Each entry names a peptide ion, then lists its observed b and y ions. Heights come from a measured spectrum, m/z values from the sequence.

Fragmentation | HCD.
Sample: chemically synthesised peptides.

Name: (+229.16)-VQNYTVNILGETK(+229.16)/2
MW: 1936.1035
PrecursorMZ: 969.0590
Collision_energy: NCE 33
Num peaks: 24
329.24 939 b1
376.28 649 y1
457.30 609 b2
477.32 919 y2
571.34 539 b3
606.37 220 y3
663.39 999 y4
734.40 519 b4
776.47 849 y5
835.45 519 b5
889.56 270 y6
934.52 480 b6
1003.60 679 y7
1048.56 589 b7
1102.67 270 y8
1161.65 470 b8
1203.71 320 y9
1274.73 280 b9
1331.75 80 b10
1366.78 120 y10
1460.79 120 b11
1480.82 130 y11
1561.84 30 b12
1608.88 110 y12

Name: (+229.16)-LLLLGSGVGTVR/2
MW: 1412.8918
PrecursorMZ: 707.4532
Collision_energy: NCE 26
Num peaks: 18
175.12 460 y1
274.19 40 y2
343.25 949 b1
432.26 90 y4
456.34 809 b2
569.42 799 b3
588.35 170 y6
675.38 180 y7
682.51 799 b4
732.40 999 y8
739.53 190 b5
826.56 160 b6
845.48 779 y9
958.57 729 y10
982.65 240 b8
1039.67 80 b9
1071.65 929 y11
1140.72 170 b10

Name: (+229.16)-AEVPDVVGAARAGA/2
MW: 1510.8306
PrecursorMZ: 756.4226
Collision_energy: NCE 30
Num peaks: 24
218.11 20 y3
301.21 300 b1
374.21 30 y4
430.25 999 b2
445.25 20 y5
516.29 20 y6
529.32 979 b3
573.31 110 y7
626.37 20 b4
647.87 250 b11^2
672.38 90 y8
683.39 40 b12^2
711.90 100 b13^2
741.40 729 b5
771.45 889 y9
840.47 180 b6
886.47 30 y10
939.53 160 b7
983.53 769 y11
996.56 50 b8
1067.59 60 b9
1082.60 200 y12
1138.63 30 b10
1211.64 140 y13

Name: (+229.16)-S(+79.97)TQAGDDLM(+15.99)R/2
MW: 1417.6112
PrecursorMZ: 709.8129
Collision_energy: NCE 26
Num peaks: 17
175.12 500 y1
322.15 80 y2
397.17 619 b1
435.24 999 y3
498.22 70 b2
550.27 759 y4
626.27 240 b3
665.29 50 y5
697.31 250 b4
722.31 200 y6
793.35 170 y7
869.36 470 b6
921.41 70 y8
984.39 649 b7
1022.46 270 y9
1097.47 160 b8
1244.51 40 b9

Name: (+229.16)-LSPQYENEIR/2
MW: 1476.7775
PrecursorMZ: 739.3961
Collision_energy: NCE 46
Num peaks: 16
175.12 999 y1
288.20 749 y2
343.25 659 b1
417.25 60 y3
430.29 829 b2
527.34 40 b3
531.29 220 y4
655.40 579 b4
660.33 60 y5
818.46 110 b5
823.39 80 y6
947.50 70 b6
951.45 30 y7
1048.51 110 y8
1061.55 30 b7
1135.54 60 y9

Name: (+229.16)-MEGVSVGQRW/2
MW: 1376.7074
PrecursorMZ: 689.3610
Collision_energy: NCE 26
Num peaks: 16
205.10 60 y1
361.21 230 b1
489.26 40 y3
490.25 490 b2
546.28 100 y4
547.27 90 b3
587.32 999 b9^2
645.35 80 y5
646.34 300 b4
732.38 180 y6
733.38 410 b5
831.45 90 y7
832.44 400 b6
888.47 579 y8
889.47 350 b7
1017.51 689 y9

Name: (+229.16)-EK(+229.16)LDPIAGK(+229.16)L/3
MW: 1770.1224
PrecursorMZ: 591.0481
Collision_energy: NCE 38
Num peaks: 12
358.74 20 b2^2
415.28 20 b3^2
472.79 999 b4^2
489.36 10 y2
521.32 30 b5^2
546.38 40 y3
577.86 30 b6^2
613.38 10 b7^2
617.42 70 y4
827.56 180 y6
829.55 10 b3
944.58 20 b4

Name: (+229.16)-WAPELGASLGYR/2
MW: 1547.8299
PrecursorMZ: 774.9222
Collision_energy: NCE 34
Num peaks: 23
175.12 230 y1
338.18 10 y2
395.20 40 y3
416.25 779 b1
487.29 829 b2
508.29 40 y4
531.78 30 y10^2
567.30 10 y11^2
595.32 30 y5
666.36 40 y6
713.38 210 b4
723.38 130 y7
826.47 100 b5
836.46 250 y8
883.49 70 b6
954.52 90 b7
965.51 60 y9
1041.56 130 b8
1062.56 999 y10
1133.59 579 y11
1154.64 60 b9
1211.66 80 b10
1374.73 80 b11

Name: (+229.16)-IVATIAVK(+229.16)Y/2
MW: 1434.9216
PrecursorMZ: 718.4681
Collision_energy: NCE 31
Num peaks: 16
182.08 30 y1
343.25 849 b1
442.32 470 b2
513.36 380 b3
539.34 460 y2
614.41 400 b4
627.93 869 b8^2
638.41 310 y3
709.44 959 y4
727.49 410 b5
798.53 470 b6
822.53 330 y5
897.60 360 b7
923.58 480 y6
994.61 639 y7
1093.68 999 y8

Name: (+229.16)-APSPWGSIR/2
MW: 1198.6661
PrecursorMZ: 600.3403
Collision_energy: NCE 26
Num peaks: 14
175.12 220 y1
288.20 20 y2
301.21 839 b1
432.26 10 y4
450.24 20 y8^2
485.29 100 b3
582.34 20 b4
715.39 70 y6
768.42 80 b5
802.42 20 y7
825.45 60 b6
899.47 999 y8
912.48 130 b7
1025.56 140 b8

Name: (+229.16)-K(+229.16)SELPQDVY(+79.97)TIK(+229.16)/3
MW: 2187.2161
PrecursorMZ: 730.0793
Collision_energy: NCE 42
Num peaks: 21
294.22 40 b1^2
337.73 80 b2^2
376.28 689 y1
402.26 999 b3^2
458.80 290 b4^2
489.36 230 y2
507.32 70 b5^2
571.35 90 b6^2
587.43 100 b1
590.41 250 y3
628.87 430 b7^2
636.83 10 y8^2
674.46 50 b2
678.40 40 b8^2
803.50 240 b3
833.44 120 y4
916.59 110 b4
932.51 70 y5
1047.53 40 y6
1256.73 20 b7
1272.64 20 y8

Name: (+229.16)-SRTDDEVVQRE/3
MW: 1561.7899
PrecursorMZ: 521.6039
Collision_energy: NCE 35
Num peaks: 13
148.06 100 y1
237.16 60 b2^2
304.16 60 y2
345.19 739 b4^2
402.71 999 b5^2
432.22 140 y3
467.23 280 b6^2
516.76 290 b7^2
531.29 450 y4
566.30 310 b8^2
630.36 360 y5
759.40 470 y6
874.43 270 y7